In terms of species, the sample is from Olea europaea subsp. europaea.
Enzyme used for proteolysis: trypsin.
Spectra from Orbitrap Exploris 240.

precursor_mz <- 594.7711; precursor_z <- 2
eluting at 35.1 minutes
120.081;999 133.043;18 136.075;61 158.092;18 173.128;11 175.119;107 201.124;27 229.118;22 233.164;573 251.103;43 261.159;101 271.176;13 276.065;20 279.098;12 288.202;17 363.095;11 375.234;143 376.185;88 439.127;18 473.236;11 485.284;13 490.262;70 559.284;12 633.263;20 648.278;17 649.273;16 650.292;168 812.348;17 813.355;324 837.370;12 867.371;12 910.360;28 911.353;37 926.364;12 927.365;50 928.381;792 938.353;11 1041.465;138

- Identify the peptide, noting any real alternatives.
  #1 FLDYC[Carbamidomethyl]DSLR (high)

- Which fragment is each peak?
  120.081 immonium F
133.043 immonium C(cam)
136.075 immonium Y
158.092 y1-NH3
173.128 int SL-CO
175.119 y1
201.124 int SL
229.118 int LD
233.164 a2
251.103 int DY-CO
261.159 b2
271.176 y2-NH3
276.065 int C[Carbamidomethyl]D
279.098 int DY
288.202 y2
363.095 int C[Carbamidomethyl]DS
375.234 y3
376.185 b3
439.127 int DYC[Carbamidomethyl]
473.236 y4-NH3
490.262 y4
633.263 y5-NH3
650.292 y5
813.355 y6
911.353 y7-NH3
928.381 y7
1041.465 y8

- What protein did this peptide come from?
  PRp27-like protein (OLEA9_A082513, I6ZPI0), residues 180 to 188; the same sequence is also encoded elsewhere (other genes: 1).

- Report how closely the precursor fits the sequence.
  The calculated m/z comes out at 594.7713, for an error of -0.4 ppm.

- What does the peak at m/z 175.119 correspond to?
  Assignment for m/z 175.119: y1, i.e. the last residue (R), charge 1+.

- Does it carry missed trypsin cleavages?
  No, none.